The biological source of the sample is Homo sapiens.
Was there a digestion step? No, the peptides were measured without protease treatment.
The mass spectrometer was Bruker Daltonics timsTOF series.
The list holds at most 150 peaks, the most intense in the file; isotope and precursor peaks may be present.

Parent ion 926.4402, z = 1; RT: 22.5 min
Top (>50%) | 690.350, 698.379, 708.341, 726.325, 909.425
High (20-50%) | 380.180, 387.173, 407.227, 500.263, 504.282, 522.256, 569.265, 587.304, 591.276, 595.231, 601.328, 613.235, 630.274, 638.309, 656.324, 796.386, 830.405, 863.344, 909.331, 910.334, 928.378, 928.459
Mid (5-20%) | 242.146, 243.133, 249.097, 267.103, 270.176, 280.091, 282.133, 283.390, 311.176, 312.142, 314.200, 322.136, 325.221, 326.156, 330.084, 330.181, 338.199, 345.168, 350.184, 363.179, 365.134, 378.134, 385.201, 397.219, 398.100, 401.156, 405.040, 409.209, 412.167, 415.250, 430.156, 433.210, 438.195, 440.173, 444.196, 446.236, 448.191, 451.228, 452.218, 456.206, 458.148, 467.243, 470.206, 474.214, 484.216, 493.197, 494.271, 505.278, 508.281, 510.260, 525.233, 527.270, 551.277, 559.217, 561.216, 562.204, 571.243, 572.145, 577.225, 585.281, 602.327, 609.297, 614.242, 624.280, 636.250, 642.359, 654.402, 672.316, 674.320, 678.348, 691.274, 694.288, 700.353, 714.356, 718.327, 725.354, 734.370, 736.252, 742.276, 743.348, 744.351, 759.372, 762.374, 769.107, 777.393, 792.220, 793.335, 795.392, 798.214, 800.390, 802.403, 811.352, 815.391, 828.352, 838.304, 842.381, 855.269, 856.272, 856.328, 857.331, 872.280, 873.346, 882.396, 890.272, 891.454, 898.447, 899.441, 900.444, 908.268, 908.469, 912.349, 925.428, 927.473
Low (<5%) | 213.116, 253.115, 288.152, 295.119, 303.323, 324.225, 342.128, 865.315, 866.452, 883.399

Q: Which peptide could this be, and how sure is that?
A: TVIEGSSSF
Estimated probability: 0.99

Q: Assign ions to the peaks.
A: 253.115: y2; 484.216: y5; 613.235: y6; 726.325: y7; 314.200: b3; 500.263: b5; 587.304: b6; 674.320: b7; 322.136: y3-H2O; 595.231: y6-H2O; 569.265: b6-H2O; 656.324: b7-H2O; 743.348: b8-H2O; 909.425: parent-NH3; 614.242: y6 isotope; 744.351: b8-H2O isotope

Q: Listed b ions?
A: b3, b5, b6 and b7.

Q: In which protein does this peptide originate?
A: Non-receptor tyrosine-protein kinase TNK1 (TNK1, Q13470), residues 406 to 414.

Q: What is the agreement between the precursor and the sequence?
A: m/z (calc) = 926.4466; error = -6.9 ppm.

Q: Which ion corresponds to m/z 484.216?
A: Peak at m/z 484.216, assigned y5: the last 5 residues (GSSSF), charge 1+.